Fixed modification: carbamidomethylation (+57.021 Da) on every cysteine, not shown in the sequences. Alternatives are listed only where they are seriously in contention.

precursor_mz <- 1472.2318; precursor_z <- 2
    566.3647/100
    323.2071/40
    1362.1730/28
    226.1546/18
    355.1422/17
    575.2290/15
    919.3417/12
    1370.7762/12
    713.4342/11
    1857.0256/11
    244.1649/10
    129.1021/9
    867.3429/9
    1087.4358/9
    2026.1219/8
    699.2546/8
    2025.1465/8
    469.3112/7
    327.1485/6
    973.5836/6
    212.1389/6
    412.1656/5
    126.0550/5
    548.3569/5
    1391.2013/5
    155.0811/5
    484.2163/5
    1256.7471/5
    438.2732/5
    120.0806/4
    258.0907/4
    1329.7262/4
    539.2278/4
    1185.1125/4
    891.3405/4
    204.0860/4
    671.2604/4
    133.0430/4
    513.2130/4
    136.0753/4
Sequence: YGPPCPSCPAPEFLGGPSVFLFPPKPK
Estimated confidence: 90%
Modifications: only the fixed ones; Elemental formula: C140H203N31O35S2; Calculated monoisotopic mass: 2942.4499 Da; Explained intensity: 83%; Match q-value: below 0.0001; From protein: Immunoglobulin heavy constant gamma 4 (IGHG4, P01861); Position in protein: 102-128; Taxon: Homo sapiens; Neutral mass: 2942.449 Da
Peaks accounted for:
120.08,imm(F)
129.10,y1-H2O
133.04,imm(C(cam))
136.08,imm(Y)
155.08,int(GP)
226.15,y2-H2O
244.16,y2
258.09,int(PC)
323.21,int(PPK)
355.14,int(PPC)
412.17,int(GPPC)
469.31,y4
513.21,int(PSCPA)
539.23,int(PPCPS)
566.36,y5
575.23,b5
699.25,int(PPCPSC)
713.43,y6
891.34,a8
919.34,b8
973.58,y8
1087.44,b10
1185.11,y22++
1256.75,y11
1362.17,y25++
1370.78,y13
1857.03,y17

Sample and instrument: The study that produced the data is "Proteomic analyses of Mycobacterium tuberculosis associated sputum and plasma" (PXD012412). The study covers Mycobacterium tuberculosis and Homo sapiens. Sample details: extract: FASP tryptic digest. Proteolysis: trypsin. How were the spectra acquired? On Q Exactive, using HCD.